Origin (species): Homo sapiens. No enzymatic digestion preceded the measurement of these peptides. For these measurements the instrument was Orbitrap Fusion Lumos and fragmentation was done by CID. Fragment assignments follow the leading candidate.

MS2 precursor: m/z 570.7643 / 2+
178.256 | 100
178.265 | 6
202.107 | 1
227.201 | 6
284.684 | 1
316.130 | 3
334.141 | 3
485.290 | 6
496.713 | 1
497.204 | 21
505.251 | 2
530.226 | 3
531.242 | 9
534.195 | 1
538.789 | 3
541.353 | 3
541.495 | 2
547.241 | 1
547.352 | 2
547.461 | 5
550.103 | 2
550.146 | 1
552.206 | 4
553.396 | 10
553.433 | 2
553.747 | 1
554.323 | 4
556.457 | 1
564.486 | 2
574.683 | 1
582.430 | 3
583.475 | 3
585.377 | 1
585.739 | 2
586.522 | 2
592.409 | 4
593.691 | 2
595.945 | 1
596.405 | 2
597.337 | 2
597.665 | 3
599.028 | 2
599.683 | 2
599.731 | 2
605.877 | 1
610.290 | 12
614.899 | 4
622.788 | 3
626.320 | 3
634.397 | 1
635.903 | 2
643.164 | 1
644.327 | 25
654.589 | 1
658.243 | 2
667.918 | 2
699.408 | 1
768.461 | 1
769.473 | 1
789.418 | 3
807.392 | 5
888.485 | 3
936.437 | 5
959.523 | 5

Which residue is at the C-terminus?
W = tryptophan.

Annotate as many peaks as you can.
y_2 +EW 334.141 | y_3 +Y 497.204 | y_4 +L 610.290 | b_5 531.242 | b_6 +L 644.327 | b_7 +Y 807.392 | b_8 +E 936.437 | y_2-H2O 316.130 | b_6-H2O 626.320

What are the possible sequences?
DTSQVLYEW 99%

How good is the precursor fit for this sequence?
The theoretical value, m/z 570.7640, yields a relative error of +0.5 ppm.

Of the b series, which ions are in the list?
b5, b6, b7 and b8.

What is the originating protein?
Catenin beta-1 (CTNNB1, P35222), residues 58 to 66.

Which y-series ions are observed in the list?
y2, y3 and y4.